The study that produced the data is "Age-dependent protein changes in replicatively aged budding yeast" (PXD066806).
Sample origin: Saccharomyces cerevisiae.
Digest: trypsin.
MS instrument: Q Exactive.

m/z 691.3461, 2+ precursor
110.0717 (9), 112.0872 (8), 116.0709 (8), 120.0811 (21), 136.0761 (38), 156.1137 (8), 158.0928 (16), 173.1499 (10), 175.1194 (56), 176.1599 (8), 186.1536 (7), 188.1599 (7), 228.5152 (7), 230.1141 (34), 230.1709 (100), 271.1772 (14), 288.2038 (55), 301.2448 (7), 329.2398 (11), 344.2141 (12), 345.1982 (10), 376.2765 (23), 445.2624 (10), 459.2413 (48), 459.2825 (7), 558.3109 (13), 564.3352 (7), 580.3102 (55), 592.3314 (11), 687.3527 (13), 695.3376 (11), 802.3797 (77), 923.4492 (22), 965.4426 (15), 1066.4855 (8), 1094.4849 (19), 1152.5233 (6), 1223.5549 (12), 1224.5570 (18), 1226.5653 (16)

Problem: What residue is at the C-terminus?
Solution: Arginine [R].

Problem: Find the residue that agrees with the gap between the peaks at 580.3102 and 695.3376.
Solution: Observed 115.0274, residue mass 115.0269, matched to aspartate (D).

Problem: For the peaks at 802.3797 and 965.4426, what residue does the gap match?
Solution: gap=163.0629; residue=tyrosine (Y); residue mass=163.0633

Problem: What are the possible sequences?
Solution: [TMT6plex]-NDVEDYELR
Conf.: 99%

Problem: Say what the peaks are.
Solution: 175.1194: y1 | 288.2038: y2 | 580.3102: y4 | 695.3376: y5 | 923.4492: y7 | 344.2141: b1 | 459.2413: b2 | 558.3109: b3 | 687.3527: b4 | 802.3797: b5 | 965.4426: b6 | 1094.4849: b7 | 158.0928: y1-NH3 | 271.1772: y2-NH3 | 1066.4855: a7 | 112.0872: immonium R-NH3 | 136.0761: immonium Y | 230.1709: tag ion

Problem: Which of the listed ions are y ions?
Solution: y1, y2, y4, y5 and y7.

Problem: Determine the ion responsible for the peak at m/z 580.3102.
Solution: m/z 580.3102 is y4: the last 4 residues (YELR), charge 1+.

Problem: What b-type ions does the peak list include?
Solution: b1, b2, b3, b4, b5, b6 and b7.